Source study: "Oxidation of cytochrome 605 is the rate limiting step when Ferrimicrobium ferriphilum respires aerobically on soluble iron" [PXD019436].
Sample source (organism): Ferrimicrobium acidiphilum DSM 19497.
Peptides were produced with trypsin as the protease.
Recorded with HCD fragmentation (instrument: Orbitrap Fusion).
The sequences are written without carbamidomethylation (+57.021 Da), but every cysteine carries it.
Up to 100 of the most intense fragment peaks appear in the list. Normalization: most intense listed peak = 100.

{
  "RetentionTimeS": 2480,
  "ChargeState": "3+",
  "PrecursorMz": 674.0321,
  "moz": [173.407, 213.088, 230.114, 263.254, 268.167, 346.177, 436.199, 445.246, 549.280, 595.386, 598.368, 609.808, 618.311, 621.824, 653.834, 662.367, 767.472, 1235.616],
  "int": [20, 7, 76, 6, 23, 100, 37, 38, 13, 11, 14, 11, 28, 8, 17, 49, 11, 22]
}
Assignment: ATLLTLTAPEM(+15.99)TVLLGGM(+15.99)R (very likely, 90%)
Modified residues: oxidation on M11 and oxidation on M18
Chemical formula: C87H154N22O28S2
Monoisotopic mass: 2019.0744 Da
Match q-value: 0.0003
Protein: Catalase-peroxidase (katG, A0A0D8FQQ1)
Species: Ferrimicrobium acidiphilum
Observed mass: 2019.074 Da
Order not shown by the fragments: A1-T7, P9-V13, G16-R19
Annotated peaks:
ion	m/z
y_6+	662.37
y_4+	436.20
y_11++	618.31
b_3-H2O+	268.17
y_11+	1235.62
y_12++	653.83
y_6-CH4SO+	598.37
y_5+	549.28
b_8-H2O+	767.47
b_6-H2O+	595.39